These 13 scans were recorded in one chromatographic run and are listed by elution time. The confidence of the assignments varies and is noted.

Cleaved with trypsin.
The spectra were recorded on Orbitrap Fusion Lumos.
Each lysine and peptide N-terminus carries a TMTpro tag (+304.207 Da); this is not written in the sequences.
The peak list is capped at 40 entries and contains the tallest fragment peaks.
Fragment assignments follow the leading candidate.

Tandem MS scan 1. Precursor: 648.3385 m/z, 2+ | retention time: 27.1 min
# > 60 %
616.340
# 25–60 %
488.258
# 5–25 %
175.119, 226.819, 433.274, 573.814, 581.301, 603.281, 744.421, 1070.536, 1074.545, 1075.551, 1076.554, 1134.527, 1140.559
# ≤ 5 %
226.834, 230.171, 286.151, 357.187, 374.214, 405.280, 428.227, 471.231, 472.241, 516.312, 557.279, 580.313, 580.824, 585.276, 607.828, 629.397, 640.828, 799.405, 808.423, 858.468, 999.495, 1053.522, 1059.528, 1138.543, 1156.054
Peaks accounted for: 175.119 = y1, 286.151 = y2-NH3, 357.187 = y3-NH3, 374.214 = y3, 405.280 = a1, 433.274 = b1, 471.231 = y4-NH3, 488.258 = y4, 516.312 = b2-CH4SO, 580.313 = b2, 603.281 = y5, 616.340 = prec-CH4SO 2+, 629.397 = b3-CH4SO, 744.421 = b4-CH4SO, 799.405 = y7-CH4SO, 808.423 = b4, 858.468 = b5-CH4SO
First choice: QM(ox)LN(deam)NAQR
Probability: 99%

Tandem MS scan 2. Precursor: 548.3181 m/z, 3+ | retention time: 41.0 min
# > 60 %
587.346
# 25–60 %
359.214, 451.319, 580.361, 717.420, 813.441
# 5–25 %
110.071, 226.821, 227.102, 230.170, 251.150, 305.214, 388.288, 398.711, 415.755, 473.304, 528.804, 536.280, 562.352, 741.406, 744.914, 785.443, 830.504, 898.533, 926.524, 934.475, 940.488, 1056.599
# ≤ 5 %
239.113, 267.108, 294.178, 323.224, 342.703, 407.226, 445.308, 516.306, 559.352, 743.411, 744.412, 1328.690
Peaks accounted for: 110.071 = immonium H, 227.102 = internal PE, 239.113 = internal HE-CO, 251.150 = internal IH, 267.108 = internal HE, 305.214 = tag ion, 359.214 = y3 2+, 415.755 = y4 2+, 445.308 = a2, 451.319 = y1, 473.304 = b2, 528.804 = y6 2+, 559.352 = a3, 562.352 = y2-H2O, 580.361 = y2, 587.346 = b3, 717.420 = y3, 785.443 = a5, 813.441 = b5, 830.504 = y4, 898.533 = a6, 926.524 = b6, 1056.599 = y6
First choice: PANPEIHEK
Probability: 99%

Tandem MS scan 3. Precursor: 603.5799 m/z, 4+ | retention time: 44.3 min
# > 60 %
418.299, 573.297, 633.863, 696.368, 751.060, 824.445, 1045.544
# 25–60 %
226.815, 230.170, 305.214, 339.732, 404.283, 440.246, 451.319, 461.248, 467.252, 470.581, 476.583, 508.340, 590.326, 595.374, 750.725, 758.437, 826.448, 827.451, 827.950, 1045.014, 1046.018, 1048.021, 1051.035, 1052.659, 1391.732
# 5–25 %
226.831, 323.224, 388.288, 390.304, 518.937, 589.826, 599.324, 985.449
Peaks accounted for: 305.214 = tag ion, 404.283 = b1, 451.319 = y1, 508.340 = y2, 518.937 = b8 3+, 573.297 = y7 2+, 595.374 = y3, 599.324 = prec-NH3 4+, 633.863 = b6 2+, 758.437 = y4
First choice: VEGKEDHEVYSGK with a sodium ion in place of a proton (+21.982 Da); the site is not settled
Probability: 90%

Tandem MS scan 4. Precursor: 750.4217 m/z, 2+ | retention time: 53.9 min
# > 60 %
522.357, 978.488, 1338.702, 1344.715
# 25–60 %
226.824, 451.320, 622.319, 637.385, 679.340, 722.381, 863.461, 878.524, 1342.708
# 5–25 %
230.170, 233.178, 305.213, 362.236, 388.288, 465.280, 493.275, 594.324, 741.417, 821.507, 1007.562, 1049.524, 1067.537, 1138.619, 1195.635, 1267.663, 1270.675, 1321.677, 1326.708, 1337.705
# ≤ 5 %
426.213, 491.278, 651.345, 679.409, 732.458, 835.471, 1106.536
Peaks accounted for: 305.213 = tag ion, 362.236 = b1, 451.320 = y1, 465.280 = a2, 493.275 = b2, 522.357 = y2, 594.324 = a3, 622.319 = b3, 637.385 = y3, 651.345 = a4, 679.340 = b4, 732.458 = y4-H2O, 741.417 = prec-H2O 2+, 821.507 = y5, 835.471 = a6, 863.461 = b6, 878.524 = y6, 978.488 = b7, 1007.562 = y7, 1049.524 = b8, 1138.619 = y8
First choice: GMEGAIN(deam)AK
Probability: 99%

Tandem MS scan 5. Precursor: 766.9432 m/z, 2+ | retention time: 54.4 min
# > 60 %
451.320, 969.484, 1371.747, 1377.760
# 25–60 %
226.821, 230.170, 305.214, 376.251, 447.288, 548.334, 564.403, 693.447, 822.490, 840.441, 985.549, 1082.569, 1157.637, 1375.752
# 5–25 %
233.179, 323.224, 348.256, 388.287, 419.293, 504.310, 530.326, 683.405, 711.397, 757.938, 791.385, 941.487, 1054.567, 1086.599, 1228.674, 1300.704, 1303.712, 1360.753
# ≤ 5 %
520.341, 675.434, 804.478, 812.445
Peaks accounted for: 305.214 = tag ion, 348.256 = a1, 376.251 = b1, 419.293 = a2, 447.288 = b2, 451.320 = y1, 520.341 = a3, 530.326 = b3-H2O, 548.334 = b3, 564.403 = y2, 675.434 = y3-H2O, 683.405 = a4, 693.447 = y3, 711.397 = b4, 757.938 = prec-H2O 2+, 804.478 = y4-H2O, 812.445 = a5, 822.490 = y4, 840.441 = b5, 941.487 = a6, 969.484 = b6, 985.549 = y5, 1054.567 = a7, 1082.569 = b7, 1086.599 = y6, 1157.637 = y7
First choice: AATYEQ(deam)IK
Probability: 99%

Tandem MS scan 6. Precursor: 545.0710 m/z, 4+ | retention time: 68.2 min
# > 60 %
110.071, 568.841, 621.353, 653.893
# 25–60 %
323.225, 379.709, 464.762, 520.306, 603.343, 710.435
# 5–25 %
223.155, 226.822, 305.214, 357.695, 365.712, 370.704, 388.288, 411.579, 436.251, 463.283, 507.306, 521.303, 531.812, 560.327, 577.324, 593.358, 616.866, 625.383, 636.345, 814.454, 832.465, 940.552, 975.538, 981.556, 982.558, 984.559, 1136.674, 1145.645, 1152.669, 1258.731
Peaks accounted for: 110.071 = immonium H, 305.214 = tag ion, 370.704 = b5-H2O 2+, 379.709 = b5 2+, 436.251 = b6 2+, 464.762 = b7 2+, 520.306 = b3, 521.303 = b8 2+, 560.327 = y7-NH3 2+, 568.841 = y7 2+, 593.358 = a4, 603.343 = b4-H2O, 616.866 = y8-NH3 2+, 621.353 = b4, 625.383 = y8 2+, 653.893 = y9 2+, 710.435 = y10 2+, 814.454 = b13 2+, 940.552 = y5, 1136.674 = y7
First choice: GGTTHIGLPVFNT(fo)VK
Probability: 85%

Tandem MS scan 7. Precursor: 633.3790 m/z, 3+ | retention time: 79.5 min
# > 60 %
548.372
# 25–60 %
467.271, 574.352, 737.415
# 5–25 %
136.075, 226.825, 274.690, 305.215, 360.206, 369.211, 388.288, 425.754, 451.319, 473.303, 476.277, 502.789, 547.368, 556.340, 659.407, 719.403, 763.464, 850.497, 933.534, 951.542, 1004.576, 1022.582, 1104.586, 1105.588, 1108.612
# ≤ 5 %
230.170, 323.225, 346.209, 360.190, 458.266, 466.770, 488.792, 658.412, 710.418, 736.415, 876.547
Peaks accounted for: 136.075 = immonium Y, 274.690 = y2 2+, 305.215 = tag ion, 451.319 = y1, 473.303 = b2, 548.372 = y2, 556.340 = b3-H2O, 574.352 = b3, 659.407 = y3-NH3, 719.403 = b4-H2O, 737.415 = b4, 763.464 = y4, 850.497 = b5, 876.547 = y5, 933.534 = b6-H2O, 951.542 = b6, 1004.576 = b7-H2O, 1022.582 = b7
First choice: PATYLTALSQPK
Probability: 99%

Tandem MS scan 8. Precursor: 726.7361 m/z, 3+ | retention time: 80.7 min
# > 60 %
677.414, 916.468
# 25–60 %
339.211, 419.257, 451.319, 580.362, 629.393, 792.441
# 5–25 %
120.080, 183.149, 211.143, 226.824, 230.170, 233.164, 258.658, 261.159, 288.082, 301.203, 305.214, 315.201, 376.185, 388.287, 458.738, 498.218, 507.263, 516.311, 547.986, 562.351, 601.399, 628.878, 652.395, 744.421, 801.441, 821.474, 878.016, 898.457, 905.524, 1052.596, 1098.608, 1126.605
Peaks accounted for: 120.080 = immonium F, 183.149 = internal PI-CO, 211.143 = internal PI, 233.164 = internal IF-CO, 261.159 = internal IF, 288.082 = internal N(deam)GD, 305.214 = tag ion, 339.211 = y3 2+, 376.185 = internal FLD, 419.257 = b1, 451.319 = y1, 498.218 = internal PIN(deam)GD, 516.311 = b2, 562.351 = y2-H2O, 580.362 = y2, 601.399 = a3, 629.393 = b3, 677.414 = y3, 744.421 = b4, 792.441 = y4, 801.441 = b5, 898.457 = b6-H2O, 905.524 = y5, 916.468 = b6, 1052.596 = y6, 1098.608 = a8, 1126.605 = b8
First choice: NPIN(deam)GDPIFLDPEK
Probability: 99%

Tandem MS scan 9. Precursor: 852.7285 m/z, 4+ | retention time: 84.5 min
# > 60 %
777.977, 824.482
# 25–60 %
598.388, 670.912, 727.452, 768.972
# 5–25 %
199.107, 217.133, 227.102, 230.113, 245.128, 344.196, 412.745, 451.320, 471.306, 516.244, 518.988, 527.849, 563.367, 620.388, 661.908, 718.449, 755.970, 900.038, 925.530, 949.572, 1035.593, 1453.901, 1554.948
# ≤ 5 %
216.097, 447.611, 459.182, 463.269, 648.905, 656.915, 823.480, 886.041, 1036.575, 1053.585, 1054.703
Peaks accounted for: 344.196 = internal FVP, 412.745 = y5 2+, 451.320 = y1, 620.388 = b5 2+, 648.905 = b6 2+, 824.482 = y5
First choice: LLEKM(ox)GAEFVPADLTELVSSQAK via the M+3 peak
Probability: 35%

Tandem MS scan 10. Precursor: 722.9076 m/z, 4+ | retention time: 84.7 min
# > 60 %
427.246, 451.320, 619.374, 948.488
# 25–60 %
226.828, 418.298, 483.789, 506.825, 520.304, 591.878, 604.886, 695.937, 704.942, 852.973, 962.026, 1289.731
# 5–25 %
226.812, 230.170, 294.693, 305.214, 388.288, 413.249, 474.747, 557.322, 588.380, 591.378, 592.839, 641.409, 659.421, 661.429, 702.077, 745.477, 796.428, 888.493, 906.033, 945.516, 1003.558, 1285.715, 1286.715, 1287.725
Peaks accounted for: 294.693 = y2 2+, 305.214 = tag ion, 427.246 = b5 2+, 451.320 = y1, 483.789 = b6 2+, 520.304 = b2, 557.322 = b7 2+, 588.380 = y2, 591.378 = a3, 592.839 = b8 2+, 619.374 = b3, 641.409 = y3-H2O, 659.421 = y3, 796.428 = y12 2+, 852.973 = y13 2+, 888.493 = y14 2+, 962.026 = y15 2+
First choice: TNVPHIFAIGDIVGQPMLAHK with a sodium ion in place of a proton (+21.982 Da); the site is not settled
Probability: 90%

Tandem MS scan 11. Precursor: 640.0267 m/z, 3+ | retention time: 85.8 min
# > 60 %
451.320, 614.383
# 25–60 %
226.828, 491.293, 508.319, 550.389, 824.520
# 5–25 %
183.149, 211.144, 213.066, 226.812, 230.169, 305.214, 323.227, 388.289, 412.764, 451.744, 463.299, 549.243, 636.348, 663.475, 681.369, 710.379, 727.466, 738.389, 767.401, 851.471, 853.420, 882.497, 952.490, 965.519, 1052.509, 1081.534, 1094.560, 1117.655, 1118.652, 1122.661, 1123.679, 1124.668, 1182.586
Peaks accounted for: 183.149 = internal PL-CO, 211.144 = internal PL, 305.214 = tag ion, 412.764 = y4 2+, 451.320 = y1, 463.299 = a1, 491.293 = b1, 614.383 = y2, 681.369 = b2, 727.466 = y3, 738.389 = b3, 824.520 = y4, 851.471 = b4, 965.519 = b5, 1094.560 = b6
First choice: WW(kyn)GLNEPLYK
Probability: 90%

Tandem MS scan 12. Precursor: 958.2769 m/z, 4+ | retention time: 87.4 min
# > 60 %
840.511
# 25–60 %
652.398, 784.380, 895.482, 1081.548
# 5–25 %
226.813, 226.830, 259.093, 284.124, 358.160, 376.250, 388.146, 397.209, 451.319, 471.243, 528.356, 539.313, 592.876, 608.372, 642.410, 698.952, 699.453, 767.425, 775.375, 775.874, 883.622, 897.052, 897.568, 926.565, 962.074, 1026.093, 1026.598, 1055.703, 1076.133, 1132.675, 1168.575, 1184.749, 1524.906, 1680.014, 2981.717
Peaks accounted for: 259.093 = internal EE, 284.124 = internal PAD, 358.160 = internal VEE, 376.250 = b1, 388.146 = internal SGEN, 397.209 = internal IPAD, 451.319 = y1, 471.243 = internal LVEE, 528.356 = y4 2+, 539.313 = b2, 592.876 = y5 2+, 642.410 = y6 2+, 652.398 = b3, 698.952 = y7 2+, 699.453 = y7 2+ iso1, 767.425 = b4, 840.511 = y10 2+, 883.622 = y2, 895.482 = b5, 897.052 = y11 2+, 1026.093 = y13 2+, 1026.598 = y13 2+ iso1, 1055.703 = y4, 1081.548 = b7, 1168.575 = b8, 1184.749 = y5, 1680.014 = y10
First choice: AYIN(deam)QGESGENVLVEEIPADLVETAKK
Probability: 98%

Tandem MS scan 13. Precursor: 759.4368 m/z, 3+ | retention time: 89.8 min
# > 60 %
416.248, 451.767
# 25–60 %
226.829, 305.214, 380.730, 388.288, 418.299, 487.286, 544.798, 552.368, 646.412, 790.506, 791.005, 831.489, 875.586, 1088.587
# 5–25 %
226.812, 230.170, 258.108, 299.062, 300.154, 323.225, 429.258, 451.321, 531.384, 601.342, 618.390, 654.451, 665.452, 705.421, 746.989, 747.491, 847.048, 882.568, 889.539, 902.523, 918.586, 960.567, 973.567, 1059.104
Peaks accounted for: 258.108 = internal AAD, 300.154 = internal ADL, 305.214 = tag ion, 418.299 = b1, 531.384 = b2, 618.390 = internal GQK, 646.412 = b3, 705.421 = internal SGQK, 831.489 = b5, 902.523 = b6, 973.567 = b7, 1088.587 = b8
First choice: LLDNAAADLAAISGQKP
Probability: 85%